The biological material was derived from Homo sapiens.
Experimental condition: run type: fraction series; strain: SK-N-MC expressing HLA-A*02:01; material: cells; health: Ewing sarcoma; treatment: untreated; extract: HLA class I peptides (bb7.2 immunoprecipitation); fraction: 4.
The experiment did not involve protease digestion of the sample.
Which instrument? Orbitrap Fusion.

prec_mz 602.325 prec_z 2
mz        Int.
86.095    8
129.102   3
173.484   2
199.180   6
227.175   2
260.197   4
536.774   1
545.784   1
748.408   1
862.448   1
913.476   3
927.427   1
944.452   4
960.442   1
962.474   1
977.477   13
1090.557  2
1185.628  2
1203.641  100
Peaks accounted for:
  260.197 y(2)+
  748.408 y(6)+
  862.448 y(7)+
  977.477 y(8)+
  1090.557 y(9)+
  545.784 y(9)++
  227.175 b(2)+
  944.452 b(8)+
  536.774 b(9)++
  913.476 y(8)-CH4SO+
  960.442 y(8)-NH3+
  927.427 b(8)-NH3+
  199.180 a(2)+
  1203.641 prec+
  86.095 imm(L/I)
Possible peptides:
#1 LLDNNM(ox)NIKI | 98%
Modifications: oxidation on M6
Calculated mass: 1202.6329 Da
From protein: Serine/threonine-protein kinase SIK2 (SIK2, Q9H0K1)
Position in protein: 149-158
Measured neutral mass: 1202.635 Da